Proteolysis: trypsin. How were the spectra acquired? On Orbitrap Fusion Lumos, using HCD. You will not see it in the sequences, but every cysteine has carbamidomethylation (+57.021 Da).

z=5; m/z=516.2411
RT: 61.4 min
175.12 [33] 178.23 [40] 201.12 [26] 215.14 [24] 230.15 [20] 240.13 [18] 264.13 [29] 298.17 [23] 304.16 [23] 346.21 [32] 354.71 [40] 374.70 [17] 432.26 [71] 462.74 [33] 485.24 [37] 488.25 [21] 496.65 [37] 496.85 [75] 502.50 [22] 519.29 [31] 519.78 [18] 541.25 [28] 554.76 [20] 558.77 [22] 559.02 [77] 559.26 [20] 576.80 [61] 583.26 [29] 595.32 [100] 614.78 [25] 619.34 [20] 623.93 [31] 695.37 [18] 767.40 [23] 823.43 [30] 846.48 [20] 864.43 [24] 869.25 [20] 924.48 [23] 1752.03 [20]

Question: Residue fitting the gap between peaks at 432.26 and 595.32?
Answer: The spacing of 163.06 matches tyrosine (Y), whose residue mass is 163.06.

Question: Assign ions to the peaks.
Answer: y1 +R (175.12), y2 +E (304.16), y3 +K (432.26), y4 +Y (595.32), y4 2+ (298.17), y5 2+ +I (354.71), y6 +D (823.43), y7 +T (924.48), y7 2+ (462.74), y8 2+ +L (519.29), y9 2+ +D (576.80), b2 +TK (230.15), b15 3+ (623.93), b10-H3PO4 2+ (614.78), p-H3PO4 5+ (496.65), internal LT (215.14), p-H3PO4 5+ isotope (496.85)

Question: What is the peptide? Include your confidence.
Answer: {"TKENS[Phospho]PHWEHVDLTDIYKER": "95%", "T[Phospho]KENSPHWEHVDLTDIYKER": "5%"}
The doubt is over which residue is modified.

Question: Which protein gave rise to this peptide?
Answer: Glutamate receptor ionotropic, NMDA 2B (Grin2b, Q01097), residues 1139 to 1158.

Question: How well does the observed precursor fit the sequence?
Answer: From the calculated m/z, 516.2412, an error of -0.2 ppm follows.